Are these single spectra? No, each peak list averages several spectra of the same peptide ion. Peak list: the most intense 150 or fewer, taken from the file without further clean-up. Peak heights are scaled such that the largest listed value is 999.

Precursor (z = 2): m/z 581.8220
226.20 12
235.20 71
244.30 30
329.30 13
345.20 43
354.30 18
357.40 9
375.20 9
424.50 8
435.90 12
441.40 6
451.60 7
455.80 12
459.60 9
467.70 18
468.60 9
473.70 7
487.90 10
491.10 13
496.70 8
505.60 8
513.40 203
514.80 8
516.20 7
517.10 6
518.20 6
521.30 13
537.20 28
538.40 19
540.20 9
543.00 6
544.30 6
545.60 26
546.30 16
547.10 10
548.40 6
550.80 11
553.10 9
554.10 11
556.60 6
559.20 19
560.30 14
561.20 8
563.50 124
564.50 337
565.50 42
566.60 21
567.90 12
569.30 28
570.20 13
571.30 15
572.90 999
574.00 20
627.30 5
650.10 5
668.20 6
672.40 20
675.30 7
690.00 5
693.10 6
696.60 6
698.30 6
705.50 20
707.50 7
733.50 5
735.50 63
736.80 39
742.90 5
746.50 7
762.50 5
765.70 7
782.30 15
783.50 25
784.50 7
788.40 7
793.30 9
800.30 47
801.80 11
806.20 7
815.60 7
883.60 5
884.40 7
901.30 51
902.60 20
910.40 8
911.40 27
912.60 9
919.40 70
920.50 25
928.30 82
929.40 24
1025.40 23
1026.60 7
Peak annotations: 572.90 -> prec-H2O 2+ | 513.40 -> y9 2+ | 928.30 -> y8 | 235.20 -> b2 | 919.40 -> b8 | 735.50 -> b6 | 901.30 -> b8-H2O | 800.30 -> y7 | 345.20 -> b3-H2O | 244.30 -> y2 | 911.40 -> y8-NH3 | 783.50 -> y7-NH3 | 920.50 -> b8 isotope | 929.40 -> y8 isotope | 1025.40 -> y9 | 672.40 -> y6 | 902.60 -> b8-NH3 | 912.60 -> y8-NH3 isotope | 784.50 -> y7-NH3 isotope | 1026.60 -> y9 isotope
Likeliest peptide: HPQQPFALPK, 0.99
Share of listed intensity explained: 59%
Bond coverage: 6 of 9
Species: Schizosaccharomyces pombe

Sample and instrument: Derived from Schizosaccharomyces pombe. The data were collected using CID fragmentation. Fragment m/z values are accurate only to about 0.5.